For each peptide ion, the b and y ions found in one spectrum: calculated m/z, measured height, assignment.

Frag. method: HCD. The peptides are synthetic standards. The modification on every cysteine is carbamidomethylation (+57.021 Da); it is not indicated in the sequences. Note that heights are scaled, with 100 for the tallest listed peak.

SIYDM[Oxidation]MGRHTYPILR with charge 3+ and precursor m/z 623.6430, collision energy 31
175.12 9% (y1)
201.12 23% (b2)
201.15 1% (y3^2)
249.67 2% (y4^2)
288.20 2% (y2)
364.19 1% (b3)
401.29 1% (y3)
450.26 1% (y7^2)
479.21 2% (b4)
498.34 19% (y4)
528.31 2% (y8^2)
554.24 3% (b9^2)
556.82 8% (y9^2)
604.76 3% (b10^2)
622.34 8% (y10^2)
661.40 8% (y5)
686.29 1% (b11^2)
695.86 19% (y11^2)
753.37 27% (y12^2)
762.45 6% (y6)
791.36 1% (b13^2)
834.90 100% (y13^2)
891.44 1% (y14^2)
899.51 4% (y7)
970.41 1% (b8)
1107.47 1% (b9)

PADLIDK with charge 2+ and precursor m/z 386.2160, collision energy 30
147.11 49% (y1)
169.10 27% (b2)
262.14 79% (y2)
284.12 59% (b3)
337.69 3% (y6^2)
375.22 29% (y3)
397.21 43% (b4)
488.31 28% (y4)
510.29 4% (b5)
603.33 44% (y5)
625.32 5% (b6)
674.37 100% (y6)

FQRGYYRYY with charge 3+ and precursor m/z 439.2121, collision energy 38
182.08 22% (y1)
216.62 4% (b3^2)
276.13 3% (b2)
345.14 16% (y2)
432.24 6% (b3)
486.25 12% (b7^2)
489.26 6% (b4)
501.25 39% (y3)
520.75 25% (y7^2)
584.78 100% (y8^2)
652.32 8% (b5)
664.31 55% (y4)
815.38 2% (b6)
827.37 10% (y5)
884.39 43% (y6)

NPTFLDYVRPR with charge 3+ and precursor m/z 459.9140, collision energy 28
175.12 2% (y1)
212.10 8% (b2)
214.64 1% (y3^2)
264.17 3% (y4^2)
272.17 3% (y2)
313.15 2% (b3)
345.71 44% (y5^2)
403.22 68% (y6^2)
428.27 1% (y3)
459.76 100% (y7^2)
527.34 1% (y4)
533.30 66% (y8^2)
583.82 67% (y9^2)
632.35 16% (y10^2)
688.33 1% (b6)
690.40 1% (y5)
805.43 1% (y6)
918.52 1% (y7)
1065.58 1% (y8)

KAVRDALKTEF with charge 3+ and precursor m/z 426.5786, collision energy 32
166.09 98% (y1)
200.14 2% (b2)
285.67 6% (b5^2)
295.13 5% (y2)
299.21 2% (b3)
321.19 1% (b6^2)
377.73 15% (b7^2)
396.18 7% (y3)
441.78 6% (b8^2)
455.31 2% (b4)
490.26 3% (y8^2)
492.30 8% (b9^2)
524.27 10% (y4)
539.80 25% (y9^2)
556.82 5% (b10^2)
570.34 4% (b5)
575.32 100% (y10^2)
637.36 3% (y5)
641.37 4% (b6)
708.39 4% (y6)
754.46 78% (b7)
823.42 2% (y7)
882.55 4% (b8)

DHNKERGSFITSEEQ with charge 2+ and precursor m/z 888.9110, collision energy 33
147.08 100% (y1)
253.09 79% (b2)
276.12 15% (y2)
367.14 16% (b3)
536.25 28% (b9^2)
643.32 20% (b11^2)
751.36 44% (b13^2)
815.88 37% (b14^2)
831.40 18% (y14^2)
1184.58 29% (b10)

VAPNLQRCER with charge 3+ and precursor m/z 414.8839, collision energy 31
171.11 8% (b2)
175.12 7% (y1)
374.68 3% (y5^2)
431.22 8% (y6^2)
488.24 24% (y7^2)
536.77 100% (y8^2)
572.29 20% (y9^2)

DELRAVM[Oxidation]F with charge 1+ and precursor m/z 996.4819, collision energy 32
245.08 33% (b2)
313.12 23% (y2)
358.16 21% (b3)
412.19 17% (y3)
514.26 79% (b4)
585.30 35% (b5)
639.33 13% (y5)
684.37 31% (b6)
752.41 100% (y6)
831.40 16% (b7)
881.45 61% (y7)

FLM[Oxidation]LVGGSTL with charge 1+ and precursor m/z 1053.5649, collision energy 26
408.20 72% (b3)
521.28 100% (b4)
533.29 26% (y6)
620.35 99% (b5)
677.37 32% (b6)
734.39 36% (b7)
793.41 18% (y8)
821.42 19% (b8)
922.47 16% (b9)